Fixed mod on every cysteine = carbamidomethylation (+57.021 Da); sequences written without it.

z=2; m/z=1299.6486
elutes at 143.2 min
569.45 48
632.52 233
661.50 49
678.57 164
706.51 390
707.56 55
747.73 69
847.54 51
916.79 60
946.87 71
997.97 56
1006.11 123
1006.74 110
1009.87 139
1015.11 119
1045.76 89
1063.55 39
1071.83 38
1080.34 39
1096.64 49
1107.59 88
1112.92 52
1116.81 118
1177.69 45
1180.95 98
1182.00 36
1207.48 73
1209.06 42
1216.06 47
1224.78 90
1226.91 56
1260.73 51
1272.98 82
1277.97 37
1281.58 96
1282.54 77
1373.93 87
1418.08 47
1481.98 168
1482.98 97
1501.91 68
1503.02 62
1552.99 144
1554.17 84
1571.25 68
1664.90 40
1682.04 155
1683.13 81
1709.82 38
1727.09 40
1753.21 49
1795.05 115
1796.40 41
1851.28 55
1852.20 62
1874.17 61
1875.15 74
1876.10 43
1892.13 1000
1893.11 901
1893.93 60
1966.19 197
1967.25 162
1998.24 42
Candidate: ALAEALHPIEAWAQSYVDLTDQR with an M+1 precursor
ID confidence: 0.85
Not ruled out: ALAEALHPIEAWAQ[Deamidated]SYVDLTDQR (prob. 0.05)
Deamidation and a 13C precursor both add about 1 Da.
Mods: none | Source protein: HTH hxlR-type domain-containing protein (NWMN_2027, A0A0H3K9R2) | Protein's organism: Staphylococcus aureus | Order taken from the database: A1-L2, A3-A5, W12-A13, Y16-V17, L19-R23
Ions assigned under the best match: 569.45 (b(6)+) | 632.52 (y(5)+) | 678.57 (a(7)+) | 706.51 (b(7)+) | 707.56 (b(7)+ iso1) | 747.73 (y(6)+) | 916.79 (b(9)+) | 946.87 (y(16)++) | 1006.11 (y(17)-H2O++) | 1009.87 (y(8)+) | 1015.11 (y(17)++) | 1045.76 (b(10)+) | 1071.83 (y(18)++) | 1096.64 (y(9)+) | 1116.81 (b(11)+) | 1207.48 (y(21)++) | 1224.78 (y(10)+) | 1373.93 (b(13)+) | 1481.98 (y(12)+) | 1482.98 (y(12)+ iso1) | 1501.91 (b(14)+) | 1503.02 (b(14)+ iso1) | 1552.99 (y(13)+) | 1554.17 (y(13)+ iso1) | 1664.90 (y(14)-NH3+) | 1682.04 (y(14)+) | 1683.13 (y(14)+ iso1) | 1795.05 (y(15)+) | 1851.28 (b(17)+) | 1852.20 (b(17)+ iso1) | 1874.17 (y(16)-H2O+) | 1892.13 (y(16)+) | 1893.11 (y(16)+ iso1) | 1966.19 (b(18)+) | 1967.25 (b(18)+ iso1)

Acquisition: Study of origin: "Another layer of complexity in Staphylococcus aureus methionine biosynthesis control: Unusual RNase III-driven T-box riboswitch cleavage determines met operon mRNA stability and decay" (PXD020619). Organism of origin: Staphylococcus aureus subsp. aureus str. Newman. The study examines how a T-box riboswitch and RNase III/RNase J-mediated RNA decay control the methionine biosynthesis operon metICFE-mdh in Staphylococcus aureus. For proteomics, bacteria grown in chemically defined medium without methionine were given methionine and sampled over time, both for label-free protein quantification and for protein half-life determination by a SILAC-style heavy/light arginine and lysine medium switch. Conditions of this sample: strain: Newman; material: cells; medium: chemically defined medium without methionine; treatment: methionine addition after methionine deprivation; dose: 10 mM methionine; time: 60 min after methionine addition; method: Orbitrap Elite, label-free. Proteins were subjected to digestion with trypsin. The method of fragmentation was CID. Fragments were measured at unit resolution, so match them within 0.5 m/z.